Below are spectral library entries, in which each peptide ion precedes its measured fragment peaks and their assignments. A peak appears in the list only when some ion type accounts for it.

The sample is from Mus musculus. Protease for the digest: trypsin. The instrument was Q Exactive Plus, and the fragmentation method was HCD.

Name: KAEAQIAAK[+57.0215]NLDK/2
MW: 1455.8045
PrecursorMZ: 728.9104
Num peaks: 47
101.071 8 immonium Q
101.108 9 a1
129.102 92 y1-H2O
130.086 10 y1-NH3
147.112 24 y1
182.129 8 b2-H2O
183.113 9 b2-NH3
200.103 9 internal AQ
200.139 21 b2
201.086 12 internal AE
262.139 33 y2
311.134 10 internal EAQ-H2O
311.171 26 b3-H2O
313.189 7 internal AQI
329.144 9 internal EAQ
329.182 24 b3
375.223 16 y3
489.266 30 y4
511.249 16 b5-NH3
528.277 25 b5
533.289 10 b10-NH3++
541.800 25 b10++
598.342 9 b11++
613.364 16 a6
620.336 7 y11-H2O++
624.332 8 b6-NH3
629.343 12 y11++
641.360 28 b6
655.856 50 b12++
664.865 26 y12++
674.382 26 y5
712.398 21 b7
719.908 19 prec-H2O++
720.401 43 prec-NH3++
745.420 43 y6
783.435 23 b8
816.456 100 y7
929.540 57 y8
968.551 9 b9
1040.570 18 y9-NH3
1057.598 29 y9
1082.593 10 b10
1128.635 42 y10
1257.677 27 y11
1310.704 8 b12
1311.691 9 y12-NH3
1328.714 30 y12
Posterior probability: 0.90

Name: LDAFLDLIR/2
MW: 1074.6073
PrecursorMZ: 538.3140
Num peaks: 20
86.097 100 immonium L/I
88.040 2 immonium D
120.081 47 immonium F
175.119 16 y1
191.118 5 internal AF-CO
199.180 5 internal LI-CO
201.123 37 a2
219.113 3 internal AF
227.175 2 internal LI
229.118 38 b2
271.176 2 y2-NH3
288.202 3 y2
300.154 9 b3
376.189 2 internal FLD
401.287 12 y3
516.313 12 y4
629.397 20 y5
776.464 14 y6
847.499 23 y7
962.527 14 y8
Posterior probability: 0.99